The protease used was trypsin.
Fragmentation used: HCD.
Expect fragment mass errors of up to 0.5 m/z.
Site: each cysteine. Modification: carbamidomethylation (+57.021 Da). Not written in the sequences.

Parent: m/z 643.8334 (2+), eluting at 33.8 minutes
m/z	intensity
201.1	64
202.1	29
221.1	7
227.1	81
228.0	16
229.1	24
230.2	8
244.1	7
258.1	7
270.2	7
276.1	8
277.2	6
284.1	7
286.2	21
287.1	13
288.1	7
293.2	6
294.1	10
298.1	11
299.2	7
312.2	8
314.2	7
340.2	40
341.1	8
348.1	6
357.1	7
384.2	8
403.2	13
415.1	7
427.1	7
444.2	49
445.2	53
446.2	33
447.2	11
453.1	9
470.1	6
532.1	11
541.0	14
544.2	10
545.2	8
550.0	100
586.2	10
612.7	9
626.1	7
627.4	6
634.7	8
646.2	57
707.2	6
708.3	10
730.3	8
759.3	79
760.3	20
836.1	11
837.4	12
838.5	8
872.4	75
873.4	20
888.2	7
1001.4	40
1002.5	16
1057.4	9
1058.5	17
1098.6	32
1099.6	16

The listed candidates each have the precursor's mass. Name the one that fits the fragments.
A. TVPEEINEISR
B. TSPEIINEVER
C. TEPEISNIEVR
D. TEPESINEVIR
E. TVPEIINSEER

TSPEIINEVER, choice B.

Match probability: 99%
Assignments:
y9++ 550.0
y6 759.3
y7 872.4
y5 646.2
y8 1001.4
y9 1098.6
b3 286.2
y6 isotope 760.3
y7 isotope 873.4
y9 isotope 1099.6
y8 isotope 1002.5
y9-H2O++ 541.0
y3 403.2
y4 532.1
precursor-H2O++ 634.7
b4 415.1
a3 258.1